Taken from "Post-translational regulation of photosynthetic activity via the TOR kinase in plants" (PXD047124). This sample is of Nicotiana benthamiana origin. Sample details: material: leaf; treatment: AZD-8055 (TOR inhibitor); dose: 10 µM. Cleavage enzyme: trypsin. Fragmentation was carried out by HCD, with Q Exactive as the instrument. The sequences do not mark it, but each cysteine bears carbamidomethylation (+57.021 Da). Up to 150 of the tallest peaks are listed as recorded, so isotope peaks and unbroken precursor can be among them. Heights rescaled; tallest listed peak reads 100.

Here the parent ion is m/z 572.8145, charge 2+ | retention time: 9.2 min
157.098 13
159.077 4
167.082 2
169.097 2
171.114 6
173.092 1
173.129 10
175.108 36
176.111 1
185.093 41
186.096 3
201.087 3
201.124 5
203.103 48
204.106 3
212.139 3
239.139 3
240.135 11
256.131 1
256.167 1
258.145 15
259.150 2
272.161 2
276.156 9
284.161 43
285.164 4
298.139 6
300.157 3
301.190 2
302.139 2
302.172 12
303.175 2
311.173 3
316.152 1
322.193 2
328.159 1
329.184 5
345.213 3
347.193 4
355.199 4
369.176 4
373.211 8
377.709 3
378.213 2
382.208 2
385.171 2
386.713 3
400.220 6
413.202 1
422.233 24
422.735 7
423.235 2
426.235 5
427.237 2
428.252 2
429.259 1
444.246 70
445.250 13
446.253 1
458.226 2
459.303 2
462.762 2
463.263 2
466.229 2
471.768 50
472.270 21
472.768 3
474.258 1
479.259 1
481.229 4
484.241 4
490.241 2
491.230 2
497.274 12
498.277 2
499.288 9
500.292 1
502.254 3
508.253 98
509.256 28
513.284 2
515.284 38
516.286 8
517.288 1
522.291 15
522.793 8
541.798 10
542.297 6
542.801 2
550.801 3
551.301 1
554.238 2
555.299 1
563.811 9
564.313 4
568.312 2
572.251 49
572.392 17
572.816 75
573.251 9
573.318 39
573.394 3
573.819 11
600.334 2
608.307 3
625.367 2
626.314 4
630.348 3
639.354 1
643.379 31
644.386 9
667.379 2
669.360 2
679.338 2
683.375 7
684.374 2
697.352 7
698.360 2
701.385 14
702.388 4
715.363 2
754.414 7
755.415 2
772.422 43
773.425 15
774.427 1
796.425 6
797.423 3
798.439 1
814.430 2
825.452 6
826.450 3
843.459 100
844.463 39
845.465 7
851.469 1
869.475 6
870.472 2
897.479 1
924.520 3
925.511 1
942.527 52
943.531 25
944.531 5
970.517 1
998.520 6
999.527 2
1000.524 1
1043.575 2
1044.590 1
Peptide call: TTVAEKAPAEK
Probability: 99%
Alternatives: nothing close
PTMs: none; Monoisotopic mass: 1143.6136 Da; Error: +0.8 ppm; Matched intensity: 77%; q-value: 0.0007; Order not shown by the fragments: none
Peak labels:
276.156,y2
347.193,y3
444.246,y4
515.284,y5
258.145,y5 2+
643.379,y6
322.193,y6 2+
772.422,y7
386.713,y7 2+
843.459,y8
422.233,y8 2+
942.527,y9
471.768,y9 2+
1043.575,y10
522.291,y10 2+
203.103,b2
302.172,b3
373.211,b4
502.254,b5
630.348,b6
701.385,b7
798.439,b8
869.475,b9
998.520,b10
329.184,y3-H2O
426.235,y4-H2O
497.274,y5-H2O
625.367,y6-H2O
754.414,y7-H2O
377.709,y7-H2O 2+
825.452,y8-H2O
924.520,y9-H2O
462.762,y9-H2O 2+
513.284,y10-H2O 2+
185.093,b2-H2O
284.161,b3-H2O
355.199,b4-H2O
484.241,b5-H2O
683.375,b7-H2O
851.469,b9-H2O
175.108,a2
345.213,a4
474.258,a5
970.517,a10
563.811,parent-H2O 2+
572.816,parent 2+
169.097,internal AP
171.114,internal VA
173.092,internal AE-CO
173.129,internal TV-CO
201.087,internal AE
201.124,internal TV
240.135,internal APA
272.161,internal TVA
298.139,internal PAE
300.157,internal VAE
369.176,internal APAE
400.220,internal AEKA
428.252,internal VAEK
176.111,a2 isotope
186.096,b2-H2O isotope
204.106,b2 isotope
285.164,b3-H2O isotope
303.175,b3 isotope
378.213,y7-H2O 2+ isotope
422.735,y8 2+ isotope
423.235,y8 2+ 2nd isotope
427.237,y4-H2O isotope
429.259,internal VAEK isotope
445.250,y4 isotope
446.253,y4 2nd isotope
463.263,y9-H2O 2+ isotope
472.270,y9 2+ isotope
472.768,y9 2+ 2nd isotope
498.277,y5-H2O isotope
516.286,y5 isotope
517.288,y5 2nd isotope
522.793,y10 2+ isotope
564.313,parent-H2O 2+ isotope
573.318,parent 2+ isotope
573.819,parent 2+ 2nd isotope
644.386,y6 isotope
684.374,b7-H2O isotope
702.388,b7 isotope
755.415,y7-H2O isotope
773.425,y7 isotope
774.427,y7 2nd isotope
826.450,y8-H2O isotope
844.463,y8 isotope
845.465,y8 2nd isotope
870.472,b9 isotope
943.531,y9 isotope
944.531,y9 2nd isotope
999.527,b10 isotope
1000.524,b10 2nd isotope